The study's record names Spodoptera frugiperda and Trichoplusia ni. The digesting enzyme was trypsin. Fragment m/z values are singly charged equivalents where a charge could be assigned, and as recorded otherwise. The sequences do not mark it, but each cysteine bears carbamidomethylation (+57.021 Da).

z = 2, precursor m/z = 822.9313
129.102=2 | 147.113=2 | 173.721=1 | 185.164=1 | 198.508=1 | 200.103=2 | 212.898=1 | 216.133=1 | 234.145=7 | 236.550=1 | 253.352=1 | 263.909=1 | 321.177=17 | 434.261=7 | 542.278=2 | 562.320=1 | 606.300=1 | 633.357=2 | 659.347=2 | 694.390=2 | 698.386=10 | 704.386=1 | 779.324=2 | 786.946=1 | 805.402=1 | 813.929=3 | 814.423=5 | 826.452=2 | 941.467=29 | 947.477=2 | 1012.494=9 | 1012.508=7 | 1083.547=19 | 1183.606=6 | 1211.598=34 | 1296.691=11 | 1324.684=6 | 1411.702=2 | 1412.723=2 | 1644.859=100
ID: LVDRVDGADAAQISSK
Reliability: 99%
Theoretical neutral mass: 1643.8479 Da; Taxon: Trichoplusia ni; Precursor neutral mass: 1643.848 Da
Fragment assignments: 1644.86 (p); 1211.60 (b12); 941.47 (b9); 1083.55 (b11); 321.18 (y3); 1296.69 (a13); 698.39 (b6); 434.26 (y4); 234.15 (y2); 1012.51 (b10); 1324.68 (b13); 1183.61 (a12); 814.42 (p-17^2+); 813.93 (p-18^2+); 147.11 (y1); 129.10 (y1-18); 1411.70 (b14); 826.45 (b8); 659.35 (y13^2+); 200.10 (internal-AQ); 633.36 (y6); 947.48 (y10); 542.28 (b11^2+); 185.16 (a2); 704.39 (y7); 562.32 (y5); 606.30 (b12^2+); 216.13 (y2-18)